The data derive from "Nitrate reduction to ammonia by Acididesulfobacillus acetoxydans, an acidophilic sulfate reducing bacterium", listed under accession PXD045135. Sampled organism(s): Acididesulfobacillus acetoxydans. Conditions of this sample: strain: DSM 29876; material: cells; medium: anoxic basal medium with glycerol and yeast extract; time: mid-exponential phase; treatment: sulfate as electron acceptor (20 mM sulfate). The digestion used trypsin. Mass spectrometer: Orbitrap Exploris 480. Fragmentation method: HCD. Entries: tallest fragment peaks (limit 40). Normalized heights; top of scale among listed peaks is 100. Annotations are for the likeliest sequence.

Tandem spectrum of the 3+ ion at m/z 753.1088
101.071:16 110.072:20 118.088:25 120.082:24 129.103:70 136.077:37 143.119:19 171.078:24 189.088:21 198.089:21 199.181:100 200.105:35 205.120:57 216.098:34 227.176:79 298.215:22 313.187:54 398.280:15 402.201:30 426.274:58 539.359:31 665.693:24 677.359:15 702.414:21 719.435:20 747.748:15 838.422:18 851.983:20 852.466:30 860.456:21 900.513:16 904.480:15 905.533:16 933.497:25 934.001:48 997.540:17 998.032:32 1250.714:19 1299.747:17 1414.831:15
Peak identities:
y1: 118.09
y2: 205.12
b2: 227.18
b3: 298.22
b4: 426.27
b5: 539.36
b12 2+: 719.44
y4-H2O: 402.20
a2: 199.18
a4: 398.28
int(ST-H2O): 171.08
int(ST): 189.09
int(NT-H2O): 198.09
int(AQ): 200.11
int(NT): 216.10
int(LAQ): 313.19
Q immonium: 101.07
Y immonium: 136.08
Best candidate: ILAQIYPQLLRQLSTVNTSV
How sure: 0.90
Calculated mass: 2256.2842 Da
Precursor mass error: +9.0 ppm
Protein: Dipicolinic acid synthetase, A subunit (DEACI_0973, A0A8S0WQB5)
Residues: 283-302